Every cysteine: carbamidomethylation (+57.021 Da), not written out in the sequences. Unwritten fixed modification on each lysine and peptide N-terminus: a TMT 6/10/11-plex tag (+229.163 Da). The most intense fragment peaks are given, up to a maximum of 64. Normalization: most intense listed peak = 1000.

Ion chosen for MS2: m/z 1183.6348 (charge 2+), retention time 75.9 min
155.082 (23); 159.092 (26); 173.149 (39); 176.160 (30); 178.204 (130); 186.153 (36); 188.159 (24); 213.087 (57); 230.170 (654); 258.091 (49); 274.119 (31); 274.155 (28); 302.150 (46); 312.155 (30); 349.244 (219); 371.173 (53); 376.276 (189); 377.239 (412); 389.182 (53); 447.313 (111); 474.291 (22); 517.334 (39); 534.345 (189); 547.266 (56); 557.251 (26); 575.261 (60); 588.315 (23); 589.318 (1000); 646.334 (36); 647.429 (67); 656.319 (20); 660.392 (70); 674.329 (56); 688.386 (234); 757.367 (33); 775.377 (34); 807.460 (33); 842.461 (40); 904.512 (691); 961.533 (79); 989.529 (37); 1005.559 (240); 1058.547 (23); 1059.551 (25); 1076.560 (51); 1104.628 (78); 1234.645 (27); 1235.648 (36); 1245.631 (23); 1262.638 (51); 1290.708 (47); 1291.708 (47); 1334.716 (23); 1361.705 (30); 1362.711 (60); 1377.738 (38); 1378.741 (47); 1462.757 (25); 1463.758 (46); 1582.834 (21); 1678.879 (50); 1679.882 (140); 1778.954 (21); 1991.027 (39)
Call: FPDVPGFSWVTPCISAK
Certainty: 0.99
Chemical formula: C106[13C]8H170N22[15N]2O28S; Monoisotopic mass: 2365.2546 Da; Matched intensity: 85%; Cleavages seen: 15 of 16; From protein: Arginase-1 (Arg1, Q61176); Protein positions: 156-172
Explained peaks: int PG 155.082; Imm-W 159.092; int PD 213.087; whole tag 230.170; int PC 258.091; int SW 274.119; int PGF 302.150; int PDV 312.155; a1+ 349.244; int PCI 371.173; y1+ 376.276; b1+ 377.239; int PGFS 389.182; y2+ 447.313; b2+ 474.291; y3+ 534.345; int PGFSW 575.261; b3+ 589.318; y4+ 647.429; a4+ 660.392; int PGFSWV 674.329; b4+ 688.386; y5+ 807.460; b6+ 842.461; y6+ 904.512; a7+ 961.533; b7+ 989.529; y7+ 1005.559; b8-H2O+ 1058.547; b8-H2O+ M+1 1059.551; b8+ 1076.560; y8+ 1104.628; a9+ 1234.645; a9+ M+1 1235.648; b9+ 1262.638; y9+ 1290.708; y9+ M+1 1291.708; b10+ 1361.705; y10+ 1377.738; y10+ M+1 1378.741; b11+ 1462.757; y13+ 1678.879

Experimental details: The biological material was derived from Mus musculus. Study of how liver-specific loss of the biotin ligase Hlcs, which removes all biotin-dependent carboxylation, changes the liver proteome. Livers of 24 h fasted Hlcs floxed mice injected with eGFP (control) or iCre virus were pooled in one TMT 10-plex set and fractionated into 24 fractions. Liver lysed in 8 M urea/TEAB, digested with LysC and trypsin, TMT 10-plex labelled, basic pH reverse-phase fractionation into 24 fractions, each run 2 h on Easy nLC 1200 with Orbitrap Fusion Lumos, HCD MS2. Cleaved with trypsin. Which instrument and fragmentation? Orbitrap Fusion Lumos and HCD.